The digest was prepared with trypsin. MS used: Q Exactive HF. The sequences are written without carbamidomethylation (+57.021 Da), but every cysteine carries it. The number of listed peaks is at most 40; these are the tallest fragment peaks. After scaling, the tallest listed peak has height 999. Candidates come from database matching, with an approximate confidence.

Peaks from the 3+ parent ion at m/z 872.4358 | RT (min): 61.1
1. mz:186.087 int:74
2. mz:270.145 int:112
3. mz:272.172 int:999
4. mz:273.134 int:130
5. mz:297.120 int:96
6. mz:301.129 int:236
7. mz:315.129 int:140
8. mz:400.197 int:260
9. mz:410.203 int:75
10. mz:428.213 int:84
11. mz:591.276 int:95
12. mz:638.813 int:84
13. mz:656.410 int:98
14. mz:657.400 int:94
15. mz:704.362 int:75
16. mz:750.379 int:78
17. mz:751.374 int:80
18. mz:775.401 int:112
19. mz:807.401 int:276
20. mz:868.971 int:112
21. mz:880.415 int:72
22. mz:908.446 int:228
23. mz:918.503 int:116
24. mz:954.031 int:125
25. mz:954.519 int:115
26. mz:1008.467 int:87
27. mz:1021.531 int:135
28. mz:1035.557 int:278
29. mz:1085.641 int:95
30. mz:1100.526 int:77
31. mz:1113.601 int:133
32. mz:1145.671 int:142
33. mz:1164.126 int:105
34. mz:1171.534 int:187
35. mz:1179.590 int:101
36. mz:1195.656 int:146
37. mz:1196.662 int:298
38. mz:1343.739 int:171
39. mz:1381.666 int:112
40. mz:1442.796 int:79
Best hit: EGQIYLASPYTAAASALTGYVTDPR
ID confidence: 90%
Mods: none | Chemical formula: C117H179N29O39 | Precursor error: -2.3 ppm | Bond coverage: 11 of 24 | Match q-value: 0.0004 | Order taken from the database: E1-Q3, S8-A14, S15-A16, Y20-D23, P24-R25
Peak assignments: 272.17 (y2), 750.38 (y6), 807.40 (y7), 908.45 (y8), 1021.53 (y9), 1179.59 (y11), 315.13 (b3), 428.21 (b4), 591.28 (b5), 704.36 (b6), 775.40 (b7), 297.12 (b3-H2O), 410.20 (b4-H2O), 186.09 (int GQ)